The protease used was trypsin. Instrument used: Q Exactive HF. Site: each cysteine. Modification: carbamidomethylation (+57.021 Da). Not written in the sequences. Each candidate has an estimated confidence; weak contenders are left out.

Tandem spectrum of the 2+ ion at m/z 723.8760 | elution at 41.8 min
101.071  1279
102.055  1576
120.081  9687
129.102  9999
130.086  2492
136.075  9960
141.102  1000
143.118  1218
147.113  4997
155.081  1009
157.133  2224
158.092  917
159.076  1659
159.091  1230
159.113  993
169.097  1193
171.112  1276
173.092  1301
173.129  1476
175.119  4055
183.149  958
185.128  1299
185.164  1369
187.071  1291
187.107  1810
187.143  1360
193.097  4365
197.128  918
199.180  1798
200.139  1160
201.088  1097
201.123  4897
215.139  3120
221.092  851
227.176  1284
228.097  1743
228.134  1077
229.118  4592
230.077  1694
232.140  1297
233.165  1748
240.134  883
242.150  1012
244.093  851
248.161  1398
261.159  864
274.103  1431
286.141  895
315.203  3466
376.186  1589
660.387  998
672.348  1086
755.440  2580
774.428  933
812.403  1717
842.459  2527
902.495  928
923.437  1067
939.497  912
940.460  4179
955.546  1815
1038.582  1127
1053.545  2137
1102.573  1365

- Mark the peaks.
  147.11 y1+ +K, 315.20 y3+ +PA, 672.35 y6+ +DIQ[Deamidated], 842.46 y8+ +GL, 955.55 y9+ +L, 1102.57 y10+ +M[Oxidation], 159.08 b2+ +AS, 129.10 y1-H2O+, 130.09 y1-NH3+, 200.14 y2-H2O+, 201.12 y2-NH3+, 1038.58 y10-CH4SO+, 228.10 b3-H2O+

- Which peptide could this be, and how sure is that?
  ASSVM[Oxidation]LGLDIQ[Deamidated]PAK
Assignment confidence: 95%
Competing matches: none close

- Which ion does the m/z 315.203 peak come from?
  The m/z 315.203 peak is y3+, meaning the last 3 residues (PAK), charge 1+.

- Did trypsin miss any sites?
  No, none.

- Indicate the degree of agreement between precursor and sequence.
  Calculated m/z: 723.8791; error: -4.2 ppm.

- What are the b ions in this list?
  b2.